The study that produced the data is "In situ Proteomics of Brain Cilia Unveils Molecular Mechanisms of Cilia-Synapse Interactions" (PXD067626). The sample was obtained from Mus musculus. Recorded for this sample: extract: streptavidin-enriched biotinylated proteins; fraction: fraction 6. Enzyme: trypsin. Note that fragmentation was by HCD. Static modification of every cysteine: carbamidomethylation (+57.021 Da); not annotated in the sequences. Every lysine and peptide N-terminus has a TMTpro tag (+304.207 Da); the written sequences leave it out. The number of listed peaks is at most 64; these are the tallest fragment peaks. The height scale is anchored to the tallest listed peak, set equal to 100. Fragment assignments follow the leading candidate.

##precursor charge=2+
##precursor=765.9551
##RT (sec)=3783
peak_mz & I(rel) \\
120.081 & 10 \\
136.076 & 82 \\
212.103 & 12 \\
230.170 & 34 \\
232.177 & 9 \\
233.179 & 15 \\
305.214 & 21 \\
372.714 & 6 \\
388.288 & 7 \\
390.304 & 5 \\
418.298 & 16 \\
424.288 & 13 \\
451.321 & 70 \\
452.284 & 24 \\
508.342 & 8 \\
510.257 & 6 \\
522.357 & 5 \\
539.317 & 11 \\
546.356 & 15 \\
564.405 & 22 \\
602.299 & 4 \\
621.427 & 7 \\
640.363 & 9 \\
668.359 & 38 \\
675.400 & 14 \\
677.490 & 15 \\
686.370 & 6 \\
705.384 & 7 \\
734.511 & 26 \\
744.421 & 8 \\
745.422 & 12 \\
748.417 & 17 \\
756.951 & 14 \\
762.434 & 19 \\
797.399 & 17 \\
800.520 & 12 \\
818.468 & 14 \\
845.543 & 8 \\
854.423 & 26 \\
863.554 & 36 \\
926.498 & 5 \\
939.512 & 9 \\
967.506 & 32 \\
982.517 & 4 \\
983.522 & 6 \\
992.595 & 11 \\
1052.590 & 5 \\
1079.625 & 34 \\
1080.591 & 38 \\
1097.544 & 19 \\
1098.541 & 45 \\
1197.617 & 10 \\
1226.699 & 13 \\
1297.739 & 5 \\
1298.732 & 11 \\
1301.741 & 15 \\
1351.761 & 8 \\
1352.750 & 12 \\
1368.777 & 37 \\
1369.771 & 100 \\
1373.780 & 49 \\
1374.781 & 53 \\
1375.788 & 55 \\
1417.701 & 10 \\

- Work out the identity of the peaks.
  120.08 is imm. F; 305.21 is tag ion; 424.29 is a1+; 451.32 is y1+; 452.28 is b1+; 539.32 is b2+; 564.41 is y2+; 640.36 is a3+; 668.36 is b3+; 677.49 is y3+; 734.51 is y4+; 756.95 is precursor-H2O++; 797.40 is b4+; 854.42 is b5+; 863.55 is y5+; 939.51 is a6+; 967.51 is b6+; 992.60 is y6+; 1052.59 is a7+; 1079.63 is y7+; 1080.59 is b7+

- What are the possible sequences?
  FSEQ(+0.98)GLLK
Confidence: 0.99